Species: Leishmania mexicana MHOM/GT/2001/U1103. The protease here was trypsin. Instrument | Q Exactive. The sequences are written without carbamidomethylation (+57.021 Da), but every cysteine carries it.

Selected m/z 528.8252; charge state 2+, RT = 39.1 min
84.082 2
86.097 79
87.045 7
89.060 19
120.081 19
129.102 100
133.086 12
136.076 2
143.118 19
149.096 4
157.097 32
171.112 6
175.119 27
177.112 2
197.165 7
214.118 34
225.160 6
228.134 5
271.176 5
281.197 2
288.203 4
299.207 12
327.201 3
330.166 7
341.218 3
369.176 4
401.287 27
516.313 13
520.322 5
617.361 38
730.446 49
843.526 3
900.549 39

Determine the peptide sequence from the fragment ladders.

Charge 2+ and m/z 528.8252 put the neutral mass of the precursor at 1055.636 Da.

y ladder, starting at 19.018 for water plus a proton, read from the C-terminus:
y1 175.119: +156.101 = R
y2 288.203: +113.084 = L/I
y3 401.287: +113.084 = L/I
y4 516.313: +115.026 = D
y5 617.361: +101.048 = T
y6 730.446: +113.085 = L/I
y7 843.526: +113.080 = L/I
y8 900.549: +57.023 = G
Gap between the last y ion and the whole peptide (MH+): 156.09 = maybe R, or G + V; order not shown

Reading the b ions from the N-terminus, with a proton (1.007) as the start:
b? 157.097: +156.090 = maybe R, or G + V; order not shown
b? 214.118: +57.021 = G
b? 327.201: +113.083 = L/I

Reading, N- to C-terminus: <156.090>GLLTDLLR (unresolved stretches are given as masses). Read L as L or I.

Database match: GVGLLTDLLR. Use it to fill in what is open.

156.090 Da is GV, whose residues add up to 156.090.
Whole peptide: calculated 1055.634 Da, measured 1055.636.

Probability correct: 0.99
Annotated peaks: 86.097 is imm L/I, 129.102 is a2, 143.118 is internal GL-CO, 157.097 is b2, 171.112 is internal GL, 175.119 is y1, 214.118 is b3, 271.176 is y2-NH3, 288.203 is y2, 299.207 is a4, 327.201 is b4, 330.166 is internal LTD, 401.287 is y3, 516.313 is y4, 617.361 is y5, 730.446 is y6, 843.526 is y7, 900.549 is y8